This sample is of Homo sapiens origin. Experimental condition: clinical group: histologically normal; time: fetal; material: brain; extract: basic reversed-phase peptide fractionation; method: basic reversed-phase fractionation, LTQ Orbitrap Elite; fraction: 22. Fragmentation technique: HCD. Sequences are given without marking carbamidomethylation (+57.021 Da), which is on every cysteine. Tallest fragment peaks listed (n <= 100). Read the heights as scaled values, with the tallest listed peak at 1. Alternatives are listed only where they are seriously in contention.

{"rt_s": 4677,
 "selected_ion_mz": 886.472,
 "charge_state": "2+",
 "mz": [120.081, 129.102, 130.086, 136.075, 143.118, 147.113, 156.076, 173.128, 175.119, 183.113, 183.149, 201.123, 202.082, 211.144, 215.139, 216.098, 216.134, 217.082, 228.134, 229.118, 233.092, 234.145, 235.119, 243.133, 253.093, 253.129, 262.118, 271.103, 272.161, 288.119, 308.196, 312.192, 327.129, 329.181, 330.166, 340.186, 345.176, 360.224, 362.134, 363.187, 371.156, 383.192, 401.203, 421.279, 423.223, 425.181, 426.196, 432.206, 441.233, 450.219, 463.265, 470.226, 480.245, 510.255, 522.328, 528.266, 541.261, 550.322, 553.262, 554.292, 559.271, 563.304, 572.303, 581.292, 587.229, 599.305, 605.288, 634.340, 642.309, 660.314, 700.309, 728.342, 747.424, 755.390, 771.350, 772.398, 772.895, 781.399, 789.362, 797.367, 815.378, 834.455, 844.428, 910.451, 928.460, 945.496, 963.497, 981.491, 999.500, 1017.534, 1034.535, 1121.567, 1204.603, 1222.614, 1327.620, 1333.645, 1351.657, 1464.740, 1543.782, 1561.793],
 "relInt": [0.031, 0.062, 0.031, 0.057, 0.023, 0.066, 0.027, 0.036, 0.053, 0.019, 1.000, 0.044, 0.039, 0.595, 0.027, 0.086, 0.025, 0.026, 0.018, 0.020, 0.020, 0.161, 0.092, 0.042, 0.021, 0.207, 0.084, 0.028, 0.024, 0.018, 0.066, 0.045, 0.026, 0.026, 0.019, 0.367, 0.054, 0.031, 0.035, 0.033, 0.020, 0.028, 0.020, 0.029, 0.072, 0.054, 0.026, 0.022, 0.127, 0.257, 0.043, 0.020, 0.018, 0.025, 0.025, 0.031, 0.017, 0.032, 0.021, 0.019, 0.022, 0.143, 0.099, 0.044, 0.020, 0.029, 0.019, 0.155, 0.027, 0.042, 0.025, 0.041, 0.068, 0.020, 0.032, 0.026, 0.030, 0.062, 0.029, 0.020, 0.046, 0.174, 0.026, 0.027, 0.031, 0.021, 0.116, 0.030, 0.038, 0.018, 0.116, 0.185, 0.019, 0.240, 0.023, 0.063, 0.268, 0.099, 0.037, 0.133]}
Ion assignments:
  183.149 a2
  211.144 b2
  340.186 int. PLE
  1351.657 y13
  450.219 y4
  1222.614 y12
  1121.567 y11
  834.455 y8
  234.145 y2
  634.340 y6
  563.304 y5
  1561.793 y15
  441.233 int. PLET
  1034.535 y10
  963.497 y9
  1464.740 y14
  747.424 y7
  308.196 b3
  147.113 y1
  1333.645 y13-18
  129.102 y1-18
  781.399 y15^2
  345.176 y3-18
  201.123 int. SL
  243.133 int. LE
  1543.782 y15-18
  173.128 int. SL-28
  363.187 y3
  550.322 b5
  528.266 int. PLETS
  130.086 y1-17
  772.895 y15-18^2 13C
  599.305 int. PLETSA
  421.279 b4
  215.139 int. LE-28
  217.082 int. ES
  772.398 y15-18^2
  522.328 a5
  216.134 y2-18
  272.161 int. SLA
  432.206 y4-18
  945.496 y9-18
  401.203 int. AESL
  1204.603 y12-18
  330.166 int. ESL
  183.113 int. SL-18
  288.119 int. SAE
Best match: PLPLETSAESLALSESK, probability 0.99
Explained intensity: 72%; Bonds covered: 15 of 16; Precursor neutral mass: 1770.929 Da; Stretches of unproven order: P1-L2